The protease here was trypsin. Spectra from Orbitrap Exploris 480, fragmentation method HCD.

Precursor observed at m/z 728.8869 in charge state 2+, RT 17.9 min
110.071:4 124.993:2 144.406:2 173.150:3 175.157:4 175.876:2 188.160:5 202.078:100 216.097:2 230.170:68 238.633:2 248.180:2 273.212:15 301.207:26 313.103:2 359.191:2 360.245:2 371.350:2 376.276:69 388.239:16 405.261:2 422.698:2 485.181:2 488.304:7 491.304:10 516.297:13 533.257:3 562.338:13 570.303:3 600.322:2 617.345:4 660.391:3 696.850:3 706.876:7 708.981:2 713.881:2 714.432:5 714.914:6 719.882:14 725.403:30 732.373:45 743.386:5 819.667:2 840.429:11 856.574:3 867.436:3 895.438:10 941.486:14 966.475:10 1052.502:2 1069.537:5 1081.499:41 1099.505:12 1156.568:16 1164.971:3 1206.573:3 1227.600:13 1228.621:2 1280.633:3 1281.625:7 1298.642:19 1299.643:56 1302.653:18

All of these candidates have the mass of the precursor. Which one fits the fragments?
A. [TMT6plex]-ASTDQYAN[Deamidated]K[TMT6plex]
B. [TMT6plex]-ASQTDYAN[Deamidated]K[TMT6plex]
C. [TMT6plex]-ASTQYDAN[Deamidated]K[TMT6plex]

Final answer: B, [TMT6plex]-ASQTDYAN[Deamidated]K[TMT6plex]. Count of matched b and y ions: 12 for A, 16 for B and 12 for C.

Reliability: firm, 99%
Ion assignments: int(SQ) = 216.097, intact tag = 230.170, a1 = 273.212, b1 = 301.207, a2 = 360.245, y1 = 376.276, b2 = 388.239, a3 = 488.304, y2 = 491.304, b3 = 516.297, y3 = 562.338, b4-17 = 600.322, b4 = 617.345, precursor-18^2+ = 719.882, y4 = 725.403, b5 = 732.373, y5 = 840.429, a6 = 867.436, b6 = 895.438, y6 = 941.486, b7 = 966.475, y7-17 = 1052.502, y7 = 1069.537, b8 = 1081.499, y8 = 1156.568